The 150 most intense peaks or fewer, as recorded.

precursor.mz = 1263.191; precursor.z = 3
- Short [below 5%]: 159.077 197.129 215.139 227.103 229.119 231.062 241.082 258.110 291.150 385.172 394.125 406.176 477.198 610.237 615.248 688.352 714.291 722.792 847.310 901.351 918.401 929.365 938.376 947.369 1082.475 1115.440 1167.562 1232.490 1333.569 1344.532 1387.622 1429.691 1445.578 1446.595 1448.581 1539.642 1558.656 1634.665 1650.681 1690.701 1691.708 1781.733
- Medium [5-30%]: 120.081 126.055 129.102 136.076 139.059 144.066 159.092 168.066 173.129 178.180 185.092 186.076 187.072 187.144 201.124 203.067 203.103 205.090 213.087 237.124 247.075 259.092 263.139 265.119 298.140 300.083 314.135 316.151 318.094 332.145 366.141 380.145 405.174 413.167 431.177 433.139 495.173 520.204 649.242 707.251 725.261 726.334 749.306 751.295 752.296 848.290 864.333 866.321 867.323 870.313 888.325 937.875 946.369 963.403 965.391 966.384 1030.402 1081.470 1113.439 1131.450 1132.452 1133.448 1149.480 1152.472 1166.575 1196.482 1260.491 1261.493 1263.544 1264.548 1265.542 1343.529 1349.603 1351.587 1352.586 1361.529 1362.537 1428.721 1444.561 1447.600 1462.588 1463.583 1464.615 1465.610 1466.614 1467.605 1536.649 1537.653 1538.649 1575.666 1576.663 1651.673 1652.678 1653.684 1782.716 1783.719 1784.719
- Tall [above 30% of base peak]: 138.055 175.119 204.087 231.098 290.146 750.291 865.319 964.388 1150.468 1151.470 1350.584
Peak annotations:
175.119: y1
290.146: y2
405.174: y3
520.204: y4
649.242: y5
750.291: y6
865.319: y7
964.388: y8
1150.468: y9
1350.584: y11
1465.610: y12
1536.649: y13
1651.673: y14
1782.716: y15
231.098: b2
332.145: b3
610.237: b5
725.261: b6
888.325: b7
1131.450: b9
1260.491: b10
1361.529: b11
1462.588: b12
1575.666: b13
1690.701: b14
847.310: y7-H2O
848.290: y7-NH3
946.369: y8-H2O
1447.600: y12-H2O
1448.581: y12-NH3
213.087: b2-H2O
314.135: b3-H2O
477.198: b4-H2O
707.251: b6-H2O
870.313: b7-H2O
1113.439: b9-H2O
1343.529: b11-H2O
722.792: b12-H2O^2
1558.656: b13-NH3
937.875: b16-H2O^2
203.103: a2
1232.490: a10
159.077: int. DA-CO
173.129: int. SI-CO
187.072: int. DA
187.144: int. TI-CO
197.129: int. TI-H2O
201.124: int. SI
203.067: int. DS
215.139: int. TI
229.119: int. ID
231.062: int. DD
237.124: int. TY-CO
247.075: int. MD
265.119: int. TY
298.140: int. DSI-H2O
300.083: int. DDS-H2O
316.151: int. DSI
318.094: int. DDS
380.145: int. TYD
394.125: int. YDD
431.177: int. IDDS
433.139: int. MDAD
495.173: int. TYDD
136.076: imm. Y
159.092: imm. W
291.150: y2 isotope
406.176: y3 isotope
751.295: y6 isotope
752.296: y6 2nd isotope
866.321: y7 isotope
867.323: y7 2nd isotope
938.376: b16-H2O^2 isotope
947.369: y8-H2O isotope
965.391: y8 isotope
1132.452: b9 isotope
1133.448: b9 2nd isotope
1151.470: y9 isotope
1152.472: y9 2nd isotope
1261.493: b10 isotope
1344.532: b11-H2O isotope
1351.587: y11 isotope
1352.586: y11 2nd isotope
1362.537: b11 isotope
1463.583: b12 isotope
1466.614: y12 isotope
1537.653: y13 isotope
1538.649: y13 2nd isotope
1539.642: y13 3rd isotope
1576.663: b13 isotope
1652.678: y14 isotope
1653.684: y14 2nd isotope
1691.708: b14 isotope
1783.719: y15 isotope
1784.719: y15 2nd isotope
Suggested sequence: TETYDDYKDETTIDDSIMDADSLWVDTQ(+0.98)DDDR
ID confidence: 99%
Alternatives: nothing close
Formula: C157H231N37O70S; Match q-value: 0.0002; Residues whose order the peaks leave open: T1-E2, Y4-D5, K8-D9, D15-I17, S22-L23

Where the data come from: Conditions of this sample: organism: Mus musculus; material: brain; treatment: sialidase. Proteins were cut into peptides with trypsin. The instrument was Orbitrap Fusion Lumos, and the fragmentation method was HCD.